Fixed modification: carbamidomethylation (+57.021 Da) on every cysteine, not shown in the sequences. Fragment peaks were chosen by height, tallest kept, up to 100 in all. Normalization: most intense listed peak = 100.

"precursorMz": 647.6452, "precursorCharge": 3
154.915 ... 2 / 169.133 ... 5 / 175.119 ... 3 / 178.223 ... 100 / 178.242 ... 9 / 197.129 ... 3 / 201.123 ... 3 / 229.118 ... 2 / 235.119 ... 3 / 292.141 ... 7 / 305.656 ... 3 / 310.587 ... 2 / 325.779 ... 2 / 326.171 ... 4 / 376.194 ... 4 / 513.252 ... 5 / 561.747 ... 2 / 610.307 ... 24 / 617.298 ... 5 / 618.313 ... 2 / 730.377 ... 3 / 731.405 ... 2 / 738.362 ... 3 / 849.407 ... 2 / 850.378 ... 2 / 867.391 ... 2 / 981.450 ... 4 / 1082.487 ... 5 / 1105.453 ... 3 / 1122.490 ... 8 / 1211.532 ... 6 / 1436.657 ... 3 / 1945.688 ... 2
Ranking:
- PGHPVEIETNEQPHSNR (99%)
Modified residues: none
Chemical formula: C81H125N27O29
Matched intensity: 37%
Backbone bonds with an ion: 11 of 16
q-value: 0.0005
Precursor neutral mass: 1939.914 Da
Order not shown by the fragments: P1-H3, P4-E6, S15-N16
Marked peaks: 175.119 = y1, 292.141 = b3, 305.656 = y5++, 326.171 = internal PVE, 376.194 = y3, 513.252 = y4, 610.307 = y5, 617.298 = b6, 730.377 = b7, 738.362 = y6, 849.407 = y7-H2O, 850.378 = y7-NH3, 867.391 = y7, 981.450 = y8, 1082.487 = y9, 1211.532 = y10, 1436.657 = y12-NH3

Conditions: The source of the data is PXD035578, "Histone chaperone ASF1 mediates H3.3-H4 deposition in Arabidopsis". Sample from Arabidopsis thaliana. The sample: strain: Col-0; method: IP-MS, 140 min gradient, Orbitrap. Peptides were produced with trypsin as the protease. Fragmentation = HCD.